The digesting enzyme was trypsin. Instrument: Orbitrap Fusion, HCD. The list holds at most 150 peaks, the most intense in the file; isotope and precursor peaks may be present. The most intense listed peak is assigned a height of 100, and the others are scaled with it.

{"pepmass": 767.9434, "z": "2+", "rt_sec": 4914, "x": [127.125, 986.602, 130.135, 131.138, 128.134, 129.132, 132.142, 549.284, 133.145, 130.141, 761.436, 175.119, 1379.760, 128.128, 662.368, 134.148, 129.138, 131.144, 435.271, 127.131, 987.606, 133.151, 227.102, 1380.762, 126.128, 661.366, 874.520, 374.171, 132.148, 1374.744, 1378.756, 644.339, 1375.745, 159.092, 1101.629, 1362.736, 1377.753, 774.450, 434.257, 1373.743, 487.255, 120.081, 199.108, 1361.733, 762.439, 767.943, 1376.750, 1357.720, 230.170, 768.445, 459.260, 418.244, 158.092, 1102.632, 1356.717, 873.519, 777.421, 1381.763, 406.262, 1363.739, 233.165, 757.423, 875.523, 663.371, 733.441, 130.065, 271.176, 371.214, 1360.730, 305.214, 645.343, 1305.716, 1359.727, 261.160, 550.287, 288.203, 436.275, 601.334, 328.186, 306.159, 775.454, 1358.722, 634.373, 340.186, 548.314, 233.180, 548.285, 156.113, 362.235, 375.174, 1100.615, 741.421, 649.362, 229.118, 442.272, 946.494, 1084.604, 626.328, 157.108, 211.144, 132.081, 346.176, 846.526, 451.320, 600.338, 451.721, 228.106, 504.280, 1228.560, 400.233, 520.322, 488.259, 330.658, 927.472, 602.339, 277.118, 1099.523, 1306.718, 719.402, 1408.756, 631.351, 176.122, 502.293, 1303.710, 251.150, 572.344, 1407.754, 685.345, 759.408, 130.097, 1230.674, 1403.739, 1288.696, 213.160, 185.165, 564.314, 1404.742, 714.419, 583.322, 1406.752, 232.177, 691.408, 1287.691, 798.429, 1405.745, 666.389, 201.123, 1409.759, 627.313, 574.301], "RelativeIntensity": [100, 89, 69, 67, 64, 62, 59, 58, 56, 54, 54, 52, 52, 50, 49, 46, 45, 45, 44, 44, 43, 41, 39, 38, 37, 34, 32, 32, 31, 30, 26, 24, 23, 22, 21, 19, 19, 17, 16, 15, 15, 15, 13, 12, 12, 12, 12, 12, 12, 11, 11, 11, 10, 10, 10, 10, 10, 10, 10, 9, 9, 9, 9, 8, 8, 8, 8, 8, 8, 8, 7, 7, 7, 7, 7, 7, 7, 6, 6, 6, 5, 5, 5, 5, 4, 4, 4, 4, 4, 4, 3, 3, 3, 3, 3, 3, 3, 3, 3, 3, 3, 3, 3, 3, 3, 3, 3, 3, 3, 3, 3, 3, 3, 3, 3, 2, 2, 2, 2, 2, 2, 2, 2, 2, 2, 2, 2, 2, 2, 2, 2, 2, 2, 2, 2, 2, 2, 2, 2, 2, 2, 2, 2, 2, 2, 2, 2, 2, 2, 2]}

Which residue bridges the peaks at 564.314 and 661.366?
Spacing 97.052 -> proline (P), residue mass 97.053.

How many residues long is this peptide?
The peptide has 10 residues.

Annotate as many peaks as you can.
120.081,immonium F
126.128,reporter
127.125,reporter
127.131,reporter
128.128,reporter
128.134,reporter
129.132,reporter
129.138,reporter
130.135,reporter
130.141,reporter
131.138,reporter
131.144,reporter
132.142,reporter
132.148,reporter
133.145,reporter
133.151,reporter
134.148,reporter
157.108,y1-H2O
158.092,y1-NH3
175.119,y1
176.122,y1 13C
185.165,int. LV-CO
199.108,int. PE-CO
201.123,int. DL-CO
211.144,int. LP
213.160,int. LV
227.102,int. PE
228.106,int. PE 13C
229.118,int. DL
233.165,int. FL-CO
261.160,int. FL
271.176,y2-NH3
277.118,int. EF
288.203,y2
305.214,cleaved tag
328.186,int. DLV
340.186,int. LPE
374.171,int. PEF
375.174,int. PEF 13C
406.262,a1
418.244,y3-NH3
434.257,b1
435.271,y3
436.275,y3 13C
487.255,int. LPEF
488.259,int. LPEF 13C
549.284,b2
550.287,b2 13C
564.314,y4
634.373,a3
644.339,y5-NH3
645.343,y5-NH3 13C
661.366,y5
662.368,b3
663.371,b3 13C
733.441,a4
757.423,y6-NH3
761.436,b4
762.439,b4 13C
767.943,precursor++
768.445,precursor++ 13C
774.450,y6
775.454,y6 13C
846.526,a5
873.519,y7
874.520,b5
875.523,b5 13C
986.602,y8
987.606,y8 13C
1084.604,y9-NH3
1100.615,b7
1101.629,y9
1102.632,y9 13C

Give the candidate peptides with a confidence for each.
  [+304.2071]-EDLVLPEFLR	0.99
Likely also present: [+304.2071]-GWTQWIEGDELHLEMR (3+, m/z 768.72): y2 306.159, y4 548.285, b2 548.314, b3 649.362, y5 685.345, b4 777.421, y6 798.429, y7 927.472, y9 1099.523, y10 1228.560